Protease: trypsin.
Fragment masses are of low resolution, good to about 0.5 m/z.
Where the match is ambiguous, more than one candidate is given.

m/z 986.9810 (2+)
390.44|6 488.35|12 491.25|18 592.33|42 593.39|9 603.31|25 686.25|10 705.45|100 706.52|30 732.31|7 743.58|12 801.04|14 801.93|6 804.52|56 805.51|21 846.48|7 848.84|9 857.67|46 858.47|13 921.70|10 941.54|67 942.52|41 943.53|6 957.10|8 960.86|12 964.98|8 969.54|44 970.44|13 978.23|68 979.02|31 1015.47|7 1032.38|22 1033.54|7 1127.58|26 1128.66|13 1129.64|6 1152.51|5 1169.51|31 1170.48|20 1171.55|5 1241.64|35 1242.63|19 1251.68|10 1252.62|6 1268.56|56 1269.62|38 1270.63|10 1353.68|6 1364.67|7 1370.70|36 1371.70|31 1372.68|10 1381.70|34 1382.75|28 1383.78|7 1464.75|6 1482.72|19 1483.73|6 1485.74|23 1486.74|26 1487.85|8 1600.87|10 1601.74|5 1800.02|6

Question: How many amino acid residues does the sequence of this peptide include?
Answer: A total of 16 residues.

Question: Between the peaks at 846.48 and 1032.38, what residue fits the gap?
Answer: Here the gap is 185.90, a match for tryptophan (W) with its residue mass of 186.08.

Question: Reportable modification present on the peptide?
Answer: Negative.

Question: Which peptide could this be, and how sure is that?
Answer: MKLDDENWHVLTTSQR
How sure: secure, 99%
Also possible: n/a

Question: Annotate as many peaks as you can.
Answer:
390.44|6[n/a] 488.35|12[b4+] 491.25|18[y4+] 592.33|42[y5+] 593.39|9[y5+ isotope] 603.31|25[b5+] 686.25|10[y11++] 705.45|100[y6+] 706.52|30[y6+ isotope] 732.31|7[b6+] 743.58|12[y12++] 801.04|14[y13++] 801.93|6[n/a] 804.52|56[y7+] 805.51|21[y7+ isotope] 846.48|7[b7+] 848.84|9[n/a] 857.67|46[y14++] 858.47|13[n/a] 921.70|10[y15++] 941.54|67[y8+] 942.52|41[y8+ isotope] 943.53|6[n/a] 957.10|8[n/a] 960.86|12[n/a] 964.98|8[n/a] 969.54|44[n/a] 970.44|13[n/a] 978.23|68[prec-H2O++] 979.02|31[n/a] 1015.47|7[b8-NH3+] 1032.38|22[b8+] 1033.54|7[b8+ isotope] 1127.58|26[y9+] 1128.66|13[y9+ isotope] 1129.64|6[n/a] 1152.51|5[b9-NH3+] 1169.51|31[b9+] 1170.48|20[b9+ isotope] 1171.55|5[n/a] 1241.64|35[y10+] 1242.63|19[y10+ isotope] 1251.68|10[n/a] 1252.62|6[n/a] 1268.56|56[b10+] 1269.62|38[b10+ isotope] 1270.63|10[n/a] 1353.68|6[n/a] 1364.67|7[b11-NH3+] 1370.70|36[y11+] 1371.70|31[y11+ isotope] 1372.68|10[n/a] 1381.70|34[b11+] 1382.75|28[b11+ isotope] 1383.78|7[n/a] 1464.75|6[b12-H2O+] 1482.72|19[b12+] 1483.73|6[b12+ isotope] 1485.74|23[y12+] 1486.74|26[y12+ isotope] 1487.85|8[n/a] 1600.87|10[y13+] 1601.74|5[y13+ isotope] 1800.02|6[n/a]

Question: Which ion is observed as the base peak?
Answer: The m/z 705.45 peak is y6+, meaning the last 6 residues (LTTSQR), charge 1+.

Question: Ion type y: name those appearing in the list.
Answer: y4, y5, y6, y7, y8, y9, y10, y11, y12, y13, y14 and y15.